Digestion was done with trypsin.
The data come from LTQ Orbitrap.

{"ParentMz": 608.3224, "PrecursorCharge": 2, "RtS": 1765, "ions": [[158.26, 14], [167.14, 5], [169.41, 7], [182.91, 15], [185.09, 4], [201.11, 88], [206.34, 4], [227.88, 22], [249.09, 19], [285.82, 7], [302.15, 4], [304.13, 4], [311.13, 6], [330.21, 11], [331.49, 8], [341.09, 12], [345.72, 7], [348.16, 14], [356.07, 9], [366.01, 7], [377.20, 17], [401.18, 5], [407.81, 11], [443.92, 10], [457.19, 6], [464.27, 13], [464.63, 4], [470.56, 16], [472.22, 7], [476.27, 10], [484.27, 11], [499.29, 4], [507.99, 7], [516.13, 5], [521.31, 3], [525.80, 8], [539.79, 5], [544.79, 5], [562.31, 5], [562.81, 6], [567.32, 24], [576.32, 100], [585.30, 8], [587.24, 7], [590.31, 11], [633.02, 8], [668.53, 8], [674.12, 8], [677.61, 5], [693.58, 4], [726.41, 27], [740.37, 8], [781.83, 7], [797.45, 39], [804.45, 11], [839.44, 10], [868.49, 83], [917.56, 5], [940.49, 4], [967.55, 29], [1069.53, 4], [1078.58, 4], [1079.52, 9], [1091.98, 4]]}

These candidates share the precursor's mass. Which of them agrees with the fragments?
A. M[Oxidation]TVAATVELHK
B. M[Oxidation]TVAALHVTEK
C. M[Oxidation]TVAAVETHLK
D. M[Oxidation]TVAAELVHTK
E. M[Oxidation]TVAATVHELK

Option B.

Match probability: 0.99
Fragment annotation:
185.09 b2-CH4SO
249.09 b2
348.16 b3
377.20 y3
401.18 b4-H2O
472.22 b5-H2O
476.27 y4
525.80 y10-H2O 2+
576.32 precursor-CH4SO 2+
585.30 b6-H2O
726.41 y6
740.37 b7
797.45 y7
839.44 b8
868.49 y8
940.49 b9
967.55 y9
1069.53 b10